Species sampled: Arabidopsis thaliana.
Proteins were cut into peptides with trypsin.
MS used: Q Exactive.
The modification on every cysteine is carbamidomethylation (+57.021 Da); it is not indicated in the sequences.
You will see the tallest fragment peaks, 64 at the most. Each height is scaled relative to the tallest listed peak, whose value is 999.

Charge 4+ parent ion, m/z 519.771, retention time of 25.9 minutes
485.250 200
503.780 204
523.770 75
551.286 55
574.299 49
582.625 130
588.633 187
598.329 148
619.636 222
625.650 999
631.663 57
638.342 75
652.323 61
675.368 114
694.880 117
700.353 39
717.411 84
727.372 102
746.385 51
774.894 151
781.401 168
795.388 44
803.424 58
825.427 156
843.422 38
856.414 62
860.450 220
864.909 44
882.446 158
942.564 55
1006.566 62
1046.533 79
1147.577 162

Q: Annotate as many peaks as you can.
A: 803.424 [y7] | 860.450 [y8 +G] | 1046.533 [y9 +W] | 523.770 [y9²⁺] | 1147.577 [y10 +T] | 574.299 [y10²⁺] | 638.342 [y11²⁺ +K] | 694.880 [y12²⁺ +L] | 774.894 [y13²⁺ +C] | 825.427 [y14²⁺ +T] | 882.446 [y15²⁺ +N] | 588.633 [y15³⁺] | 843.422 [y8-NH3]

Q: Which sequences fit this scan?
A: ALQNTCLKTWGGKEENVK (confidence 99%)

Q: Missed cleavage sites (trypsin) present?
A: Missed cleavages: 2; C-terminal to K8 and K13.

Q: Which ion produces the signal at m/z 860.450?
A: The ion y8 gives the peak at m/z 860.450; it corresponds to the last 8 residues (GGKEENVK), charge 1+.

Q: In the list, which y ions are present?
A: y7, y8, y9, y10, y11, y12, y13, y14 and y15.